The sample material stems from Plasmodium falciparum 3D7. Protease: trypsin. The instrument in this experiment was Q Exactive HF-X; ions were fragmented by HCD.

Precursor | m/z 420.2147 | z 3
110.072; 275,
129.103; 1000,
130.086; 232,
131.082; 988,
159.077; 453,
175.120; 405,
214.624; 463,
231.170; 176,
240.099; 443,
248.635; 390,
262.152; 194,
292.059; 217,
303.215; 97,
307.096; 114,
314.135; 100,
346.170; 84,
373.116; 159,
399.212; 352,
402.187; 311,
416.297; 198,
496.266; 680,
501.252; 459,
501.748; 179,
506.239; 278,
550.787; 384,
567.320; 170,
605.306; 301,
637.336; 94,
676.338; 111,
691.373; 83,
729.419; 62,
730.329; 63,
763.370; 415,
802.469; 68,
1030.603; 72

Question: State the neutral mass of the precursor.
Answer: Subtract 1.00728 from the m/z and multiply the result by 3: 1257.622 Da.

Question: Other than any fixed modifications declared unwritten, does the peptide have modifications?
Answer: No.

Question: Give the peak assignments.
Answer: 175.120 y1 +R, 262.152 y2 +S, 399.212 y3 +H, 496.266 y4 +P, 248.635 y4^2, 501.252 y8^2, 550.787 y9^2 +V, 159.077 b2 +SA, 763.370 b7, 131.082 a2, 506.239 SFRD internal, 110.072 imm H

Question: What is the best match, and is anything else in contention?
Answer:
  SAVSFRDPHSR, near certain, 98%

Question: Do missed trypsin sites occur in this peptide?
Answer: Uncut after R6; total 1.

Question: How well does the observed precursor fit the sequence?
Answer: Against the calculated m/z of 420.2144, the error is +0.7 ppm.

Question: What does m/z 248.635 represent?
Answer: m/z 248.635 = y4^2; the last 4 residues (PHSR), charge 2+.